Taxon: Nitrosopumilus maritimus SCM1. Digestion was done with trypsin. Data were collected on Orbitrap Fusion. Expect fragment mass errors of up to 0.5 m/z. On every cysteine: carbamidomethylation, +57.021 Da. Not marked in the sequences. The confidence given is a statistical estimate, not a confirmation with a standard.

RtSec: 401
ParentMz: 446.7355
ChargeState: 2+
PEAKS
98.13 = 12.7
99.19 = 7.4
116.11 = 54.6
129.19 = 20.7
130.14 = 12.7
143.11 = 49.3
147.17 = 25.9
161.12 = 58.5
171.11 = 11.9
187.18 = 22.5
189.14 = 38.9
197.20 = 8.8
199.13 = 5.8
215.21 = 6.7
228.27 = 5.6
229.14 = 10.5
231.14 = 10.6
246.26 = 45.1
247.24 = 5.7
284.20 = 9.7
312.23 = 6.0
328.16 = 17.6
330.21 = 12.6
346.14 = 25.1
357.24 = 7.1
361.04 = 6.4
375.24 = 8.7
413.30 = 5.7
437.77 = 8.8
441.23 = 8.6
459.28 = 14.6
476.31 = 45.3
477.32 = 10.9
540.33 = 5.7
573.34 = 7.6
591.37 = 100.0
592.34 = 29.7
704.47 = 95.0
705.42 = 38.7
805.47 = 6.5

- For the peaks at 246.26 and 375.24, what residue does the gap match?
  Here the gap is 128.98, a match for glutamate (E) with its residue mass of 129.04.

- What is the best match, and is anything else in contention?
  STIDTEVK (confidence 99%)

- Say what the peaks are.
  147.17: y1
246.26: y2
375.24: y3
476.31: y4
591.37: y5
704.47: y6
805.47: y7
189.14: b2
129.19: y1-H2O
228.27: y2-H2O
229.14: y2-NH3
357.24: y3-H2O
459.28: y4-NH3
573.34: y5-H2O
171.11: b2-H2O
284.20: b3-H2O
161.12: a2
437.77: p-H2O²⁺
477.32: y4 M+1
592.34: y5 M+1
705.42: y6 M+1

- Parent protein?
  Large ribosomal subunit protein uL18 (rpl18, A9A595), residues 153 to 160.

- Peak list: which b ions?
  b2.

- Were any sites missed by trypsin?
  There are none.